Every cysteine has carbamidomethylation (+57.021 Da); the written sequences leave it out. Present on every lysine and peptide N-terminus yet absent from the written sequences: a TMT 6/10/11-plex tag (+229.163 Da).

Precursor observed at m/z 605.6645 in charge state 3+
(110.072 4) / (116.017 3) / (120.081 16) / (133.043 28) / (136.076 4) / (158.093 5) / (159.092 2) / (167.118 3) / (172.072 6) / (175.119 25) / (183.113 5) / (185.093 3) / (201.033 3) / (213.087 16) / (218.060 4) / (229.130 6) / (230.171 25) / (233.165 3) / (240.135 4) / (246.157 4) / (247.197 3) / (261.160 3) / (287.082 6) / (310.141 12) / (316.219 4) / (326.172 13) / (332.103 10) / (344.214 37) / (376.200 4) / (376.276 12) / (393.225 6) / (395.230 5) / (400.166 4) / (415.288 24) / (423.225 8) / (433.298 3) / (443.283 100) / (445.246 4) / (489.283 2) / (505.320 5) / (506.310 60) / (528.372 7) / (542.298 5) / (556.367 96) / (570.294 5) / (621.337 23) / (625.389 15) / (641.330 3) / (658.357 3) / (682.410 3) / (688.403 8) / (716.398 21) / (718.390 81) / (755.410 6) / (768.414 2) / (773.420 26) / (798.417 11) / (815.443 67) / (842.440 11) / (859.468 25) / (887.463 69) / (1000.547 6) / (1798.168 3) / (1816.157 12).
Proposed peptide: NVLCGNIPPDLFAR 0.99
PTMs: only the fixed ones; Calculated monoisotopic mass: 1813.9712 Da; Error: +0.3 ppm; Cleavages seen: 13 of 13; Protein: Transcription elongation factor A protein 1 (TCEA1, P23193); Neutral mass: 1813.972 Da
Fragment matches: 120.081 = imm F | 133.043 = imm C(cam) | 158.093 = y1-NH3+ | 172.072 = int. GN | 175.119 = y1+ | 185.093 = int. PD-CO | 213.087 = int. PD | 218.060 = int. CG | 229.130 = y2-NH3+ | 230.171 = tag ion | 233.165 = int. LF-CO | 246.157 = y2+ | 261.160 = int. LF | 310.141 = int. PPD | 316.219 = a1+ | 326.172 = int. PDL | 332.103 = int. CGN | 344.214 = b1+ | 376.200 = y3-NH3+ | 393.225 = y3+ | 415.288 = a2+ | 423.225 = int. IPPD | 443.283 = b2+ | 489.283 = y4-NH3+ | 506.310 = y4+ | 528.372 = a3+ | 556.367 = b3+ | 570.294 = int. PPDLF | 621.337 = y5+ | 641.330 = int. PPDLFA | 688.403 = a4+ | 716.398 = b4+ | 718.390 = y6+ | 755.410 = b5-H2O+ | 773.420 = b5+ | 798.417 = y7-NH3+ | 815.443 = y7+ | 859.468 = a6+ | 887.463 = b6+ | 1000.547 = b7+

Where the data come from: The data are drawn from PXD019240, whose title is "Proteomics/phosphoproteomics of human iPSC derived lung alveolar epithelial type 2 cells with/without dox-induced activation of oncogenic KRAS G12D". The sample was prepared from Homo sapiens. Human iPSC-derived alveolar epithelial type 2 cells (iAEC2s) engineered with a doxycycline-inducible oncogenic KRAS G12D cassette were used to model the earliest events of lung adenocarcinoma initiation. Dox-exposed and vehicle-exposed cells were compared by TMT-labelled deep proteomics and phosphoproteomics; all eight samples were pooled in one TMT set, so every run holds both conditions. Experimental condition: strain: iPSC line with NKX2-1 GFP and SFTPC tdTomato reporters; material: iPSC-derived alveolar epithelial type 2 cells; genotype: doxycycline-inducible KRAS G12D in AAVS1; extract: whole proteome; tmt mix: doxycycline vs vehicle. The proteins underwent trypsin digestion. Note that the instrument was Q Exactive HF-X. The peak lists were processed by MaxQuant, which moves fragments of known charge to their 1+ m/z.